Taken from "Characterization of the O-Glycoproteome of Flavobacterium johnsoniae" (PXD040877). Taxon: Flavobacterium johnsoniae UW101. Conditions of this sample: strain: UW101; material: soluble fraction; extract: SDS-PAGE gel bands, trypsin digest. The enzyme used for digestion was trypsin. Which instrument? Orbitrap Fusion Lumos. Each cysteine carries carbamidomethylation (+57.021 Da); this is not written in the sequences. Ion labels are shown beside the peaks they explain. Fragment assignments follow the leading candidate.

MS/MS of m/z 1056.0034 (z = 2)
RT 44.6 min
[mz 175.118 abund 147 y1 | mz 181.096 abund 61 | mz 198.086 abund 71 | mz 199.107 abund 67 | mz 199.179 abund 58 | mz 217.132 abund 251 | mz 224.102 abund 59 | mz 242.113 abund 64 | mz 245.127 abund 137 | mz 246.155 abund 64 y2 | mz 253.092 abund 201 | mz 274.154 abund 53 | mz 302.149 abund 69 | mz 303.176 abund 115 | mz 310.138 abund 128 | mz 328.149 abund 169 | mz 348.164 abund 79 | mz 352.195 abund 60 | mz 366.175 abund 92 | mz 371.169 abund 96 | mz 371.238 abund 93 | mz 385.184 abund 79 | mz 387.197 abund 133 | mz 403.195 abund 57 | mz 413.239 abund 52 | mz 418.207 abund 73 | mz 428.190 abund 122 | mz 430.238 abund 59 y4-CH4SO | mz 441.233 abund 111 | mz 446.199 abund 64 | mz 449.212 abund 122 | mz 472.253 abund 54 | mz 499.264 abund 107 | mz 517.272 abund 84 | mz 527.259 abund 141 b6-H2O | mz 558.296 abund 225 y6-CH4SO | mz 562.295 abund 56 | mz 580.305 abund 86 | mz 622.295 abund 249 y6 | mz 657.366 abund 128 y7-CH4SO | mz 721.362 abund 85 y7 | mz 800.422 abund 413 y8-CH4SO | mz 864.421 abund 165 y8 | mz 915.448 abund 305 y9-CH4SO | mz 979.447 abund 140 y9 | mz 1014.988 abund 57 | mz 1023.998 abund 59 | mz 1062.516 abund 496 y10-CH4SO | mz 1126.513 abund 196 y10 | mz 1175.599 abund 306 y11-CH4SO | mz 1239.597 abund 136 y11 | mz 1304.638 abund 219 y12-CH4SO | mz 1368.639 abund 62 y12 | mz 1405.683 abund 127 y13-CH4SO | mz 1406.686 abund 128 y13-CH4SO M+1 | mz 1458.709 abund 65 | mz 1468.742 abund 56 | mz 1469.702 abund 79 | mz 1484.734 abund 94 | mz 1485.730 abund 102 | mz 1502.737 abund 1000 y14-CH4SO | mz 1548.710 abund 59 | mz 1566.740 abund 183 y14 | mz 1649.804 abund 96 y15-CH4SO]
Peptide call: VGSGPFPTELFDE[+14.0157]VGATM[+15.9949]AR
Match confidence: 0.90
Modifications: methylation on E13 and oxidation on M18
Elemental formula: C93H143N23O31S
Mass error: -5.6 ppm
Explained intensity: 58%
Backbone bonds with an ion: 10 of 19
Precursor neutral mass: 2109.992 Da
Order taken from the database: V1-F6, P7-T8, G15-M18